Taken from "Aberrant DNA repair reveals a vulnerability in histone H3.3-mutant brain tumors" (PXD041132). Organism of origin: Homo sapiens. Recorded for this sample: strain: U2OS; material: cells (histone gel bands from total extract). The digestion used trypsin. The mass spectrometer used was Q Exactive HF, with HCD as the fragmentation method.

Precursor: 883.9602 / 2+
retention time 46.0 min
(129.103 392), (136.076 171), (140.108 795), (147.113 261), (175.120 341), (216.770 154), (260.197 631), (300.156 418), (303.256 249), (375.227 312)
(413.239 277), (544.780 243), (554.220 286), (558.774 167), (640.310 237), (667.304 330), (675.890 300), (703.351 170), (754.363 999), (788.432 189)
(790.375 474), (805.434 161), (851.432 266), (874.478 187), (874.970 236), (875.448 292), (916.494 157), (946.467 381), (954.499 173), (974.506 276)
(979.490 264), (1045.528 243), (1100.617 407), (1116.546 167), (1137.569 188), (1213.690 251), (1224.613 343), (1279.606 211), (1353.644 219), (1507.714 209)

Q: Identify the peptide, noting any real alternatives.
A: ASEEHLK(prop)QHYIDLK
Match probability: 90%

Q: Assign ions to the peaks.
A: 129.103 is y(1)-18, 136.076 is imm(Y), 147.113 is y(1), 260.197 is y(2), 375.227 is y(3), 554.220 is b(5), 558.774 is b(9)^2+, 640.310 is b(10)^2+, 667.304 is b(6), 675.890 is y(10)^2+, 754.363 is b(12)^2+, 788.432 is y(6), 851.432 is b(7), 875.448 is precursor-17^2+, 916.494 is y(7), 979.490 is b(8), 1100.617 is y(8), 1116.546 is b(9), 1213.690 is y(9), 1279.606 is b(10), 1507.714 is b(12)

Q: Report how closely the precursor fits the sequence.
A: The calculated m/z is 883.9572, so the error is +3.4 ppm.

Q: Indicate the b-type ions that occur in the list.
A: b5, b6, b7, b8, b9, b10 and b12.